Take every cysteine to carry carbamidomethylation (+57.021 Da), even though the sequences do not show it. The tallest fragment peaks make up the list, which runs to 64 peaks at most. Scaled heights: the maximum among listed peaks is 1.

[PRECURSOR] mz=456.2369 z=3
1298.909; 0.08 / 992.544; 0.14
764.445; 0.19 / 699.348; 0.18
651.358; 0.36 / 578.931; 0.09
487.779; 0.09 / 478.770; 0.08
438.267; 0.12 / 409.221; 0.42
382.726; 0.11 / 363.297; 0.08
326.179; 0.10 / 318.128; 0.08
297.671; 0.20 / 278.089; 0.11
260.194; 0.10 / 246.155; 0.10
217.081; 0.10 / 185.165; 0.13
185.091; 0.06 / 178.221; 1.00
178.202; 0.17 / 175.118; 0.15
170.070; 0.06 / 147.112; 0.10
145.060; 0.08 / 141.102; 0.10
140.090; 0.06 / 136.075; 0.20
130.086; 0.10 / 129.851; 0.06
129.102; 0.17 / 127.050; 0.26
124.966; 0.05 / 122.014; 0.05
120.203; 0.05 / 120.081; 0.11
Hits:
  GDTTDLLK(gg)YAR (confidence 99%)
Modifications: a diglycine remnant of ubiquitin on K8
Elemental formula: C58H95N17O21
Monoisotopic mass: 1365.6888 Da
Bonds covered: 6 of 10
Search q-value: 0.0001
Organism: Homo sapiens
Precursor neutral mass: 1365.689 Da
Labelled peaks: 175.118 [y1]; 246.155 [y2]; 409.221 [y3]; 651.358 [y4]; 326.179 [y4^2]; 764.445 [y5]; 382.726 [y5^2]; 992.544 [y7]; 487.779 [y7-18^2]; 145.060 [a2]; 318.128 [internal DTT]; 136.075 [immonium Y]

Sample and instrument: Species sampled: Homo sapiens. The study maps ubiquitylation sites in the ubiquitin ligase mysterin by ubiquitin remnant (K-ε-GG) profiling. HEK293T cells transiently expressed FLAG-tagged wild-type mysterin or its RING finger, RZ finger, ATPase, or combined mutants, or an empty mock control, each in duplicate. Protease for the digest: trypsin. Instrument: Orbitrap Fusion Lumos (fragmentation by HCD).